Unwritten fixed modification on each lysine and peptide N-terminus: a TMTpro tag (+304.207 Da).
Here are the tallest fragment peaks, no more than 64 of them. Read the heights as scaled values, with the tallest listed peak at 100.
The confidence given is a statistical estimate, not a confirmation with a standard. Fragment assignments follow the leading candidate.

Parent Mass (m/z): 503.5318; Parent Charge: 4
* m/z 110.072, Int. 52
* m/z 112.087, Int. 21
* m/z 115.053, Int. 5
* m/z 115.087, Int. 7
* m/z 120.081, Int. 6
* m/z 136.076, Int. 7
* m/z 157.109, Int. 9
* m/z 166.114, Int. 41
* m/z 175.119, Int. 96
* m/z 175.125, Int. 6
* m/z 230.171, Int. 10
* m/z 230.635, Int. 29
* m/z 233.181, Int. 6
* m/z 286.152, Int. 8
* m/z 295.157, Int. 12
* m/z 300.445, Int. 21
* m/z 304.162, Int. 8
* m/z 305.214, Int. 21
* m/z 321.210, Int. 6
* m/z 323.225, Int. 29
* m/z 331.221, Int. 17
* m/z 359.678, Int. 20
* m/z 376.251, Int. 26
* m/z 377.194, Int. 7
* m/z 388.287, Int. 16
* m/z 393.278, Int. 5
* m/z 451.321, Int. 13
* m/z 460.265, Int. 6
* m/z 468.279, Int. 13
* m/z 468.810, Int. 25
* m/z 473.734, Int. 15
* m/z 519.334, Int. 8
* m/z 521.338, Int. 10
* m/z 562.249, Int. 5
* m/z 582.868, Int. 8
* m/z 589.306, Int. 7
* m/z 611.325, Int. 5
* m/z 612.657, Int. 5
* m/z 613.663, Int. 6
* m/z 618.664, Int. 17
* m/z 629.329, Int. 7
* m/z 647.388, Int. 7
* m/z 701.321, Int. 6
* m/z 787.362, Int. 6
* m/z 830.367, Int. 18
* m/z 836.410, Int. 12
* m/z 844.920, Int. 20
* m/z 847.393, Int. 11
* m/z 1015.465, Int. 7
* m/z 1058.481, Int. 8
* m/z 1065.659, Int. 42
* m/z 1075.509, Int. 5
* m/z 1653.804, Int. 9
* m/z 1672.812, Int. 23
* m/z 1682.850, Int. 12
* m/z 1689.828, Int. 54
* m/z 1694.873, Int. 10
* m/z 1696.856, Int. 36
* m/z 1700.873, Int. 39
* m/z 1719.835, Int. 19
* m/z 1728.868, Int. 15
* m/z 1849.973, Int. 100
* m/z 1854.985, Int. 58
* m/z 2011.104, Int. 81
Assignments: 175.119 = y1+ +R, 331.221 = y2+ +R, 166.114 = y2++, 460.265 = y3+ +E, 230.635 = y3++, 589.306 = y4+ +E, 295.157 = y4++, 359.678 = y5++ +E, 847.393 = y6+ +E, 473.734 = y7++ +V, 1075.509 = y8+ +E, 376.251 = b1+ +A, 468.810 = b3++ +QK, 1065.659 = b4+ +E, 582.868 = b5++ +V, 647.388 = b6++ +E, 157.109 = y1-H2O+, 286.152 = y4-H2O++, 701.321 = y5-NH3+, 830.367 = y6-NH3+, 1058.481 = y8-NH3+, 2011.104 = parent+, 112.087 = imm R-NH3, 305.214 = cleaved tag
Possible sequences:
1. AQKEVEEEERR (confidence 0.99)
Elemental formula: C72[13C]14H145N21[15N]4O29; Precursor mass error: -0.5 ppm; Protein match: LIM and calponin homology domains-containing protein 1 (LIMCH1, Q9UPQ0); Position in protein: 806-816; Measured neutral mass: 2010.098 Da; Residues the ladder does not order: Q2-K3

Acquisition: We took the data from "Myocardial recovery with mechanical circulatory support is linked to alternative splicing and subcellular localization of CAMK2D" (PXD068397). The analysed material came from Homo sapiens. Protease: trypsin. Source instrument: Q Exactive HF-X. Charge deconvolution was applied to those fragments whose charge was readable.